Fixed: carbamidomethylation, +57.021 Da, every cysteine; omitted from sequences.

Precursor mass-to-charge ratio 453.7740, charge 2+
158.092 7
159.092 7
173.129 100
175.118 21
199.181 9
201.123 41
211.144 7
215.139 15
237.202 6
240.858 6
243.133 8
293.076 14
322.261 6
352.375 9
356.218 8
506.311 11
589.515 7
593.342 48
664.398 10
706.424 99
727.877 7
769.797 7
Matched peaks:
175.12  y1+ +R
506.31  y4+ +FAL
593.34  y5+ +S
706.42  y6+ +I
201.12  b2+ +TV
158.09  y1-NH3+
173.13  a2+
Hits:
1) TVISFALR | 0.99
Modifications: none
Chemical formula: C42H71N11O11
Calculated monoisotopic mass: 905.5335 Da
Precursor mass error: -0.0 ppm
Cleavages seen: 4 of 7
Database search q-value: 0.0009
Protein: UTP--glucose-1-phosphate uridylyltransferase (galF, O67602)
Position in protein: 264-271
Taxon: Aquifex aeolicus
Precursor neutral mass: 905.533 Da
Residues the ladder does not order: T1-V2, F5-L7

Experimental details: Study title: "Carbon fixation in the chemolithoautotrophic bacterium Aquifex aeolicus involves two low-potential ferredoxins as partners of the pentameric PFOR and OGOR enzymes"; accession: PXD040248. Taxon: Aquifex aeolicus. Conditions of this sample: strain: VF5; material: cells; medium: SME mineral medium with H2/CO2 and thiosulfate; time: late exponential phase; extract: soluble fraction. Protease used: trypsin. Instrument: Q Exactive; fragmentation: HCD.